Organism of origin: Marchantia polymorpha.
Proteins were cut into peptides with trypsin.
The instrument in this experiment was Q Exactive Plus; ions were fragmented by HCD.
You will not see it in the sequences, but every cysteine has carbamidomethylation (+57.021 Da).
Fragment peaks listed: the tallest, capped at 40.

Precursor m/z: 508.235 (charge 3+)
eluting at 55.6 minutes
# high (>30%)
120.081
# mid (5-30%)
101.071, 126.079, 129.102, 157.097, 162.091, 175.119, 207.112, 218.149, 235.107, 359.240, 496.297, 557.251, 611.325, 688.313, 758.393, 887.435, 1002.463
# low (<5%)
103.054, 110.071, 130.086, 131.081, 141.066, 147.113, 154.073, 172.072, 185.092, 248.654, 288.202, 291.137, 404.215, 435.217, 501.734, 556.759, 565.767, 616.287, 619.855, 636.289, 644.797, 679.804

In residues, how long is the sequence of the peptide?
Residue count: 13.

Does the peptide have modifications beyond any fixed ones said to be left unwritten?
No, none to report.

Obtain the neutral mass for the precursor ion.
1521.683 Da, found by subtracting 1.00728 from the m/z and multiplying the difference by 3.

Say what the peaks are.
101.071 is immonium Q, 110.071 is immonium H, 120.081 is immonium F, 175.119 is y1, 207.112 is a2, 235.107 is b2, 248.654 is y4^2, 288.202 is y2, 359.240 is y3, 435.217 is y7-18^2, 496.297 is y4, 501.734 is y8^2, 556.759 is y9-18^2, 557.251 is y9-17^2, 565.767 is y9^2, 611.325 is y5, 616.287 is y10^2, 636.289 is y11-17^2, 644.797 is y11^2, 679.804 is y12-17^2, 688.313 is y12^2, 758.393 is y6, 887.435 is y7, 1002.463 is y8

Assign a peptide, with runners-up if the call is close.
FSGTQDEFDHALR, probability 99%

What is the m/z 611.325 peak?
Identity of m/z 611.325: y5 - the last 5 residues (DHALR), charge 1+.

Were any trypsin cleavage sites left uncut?
No, none.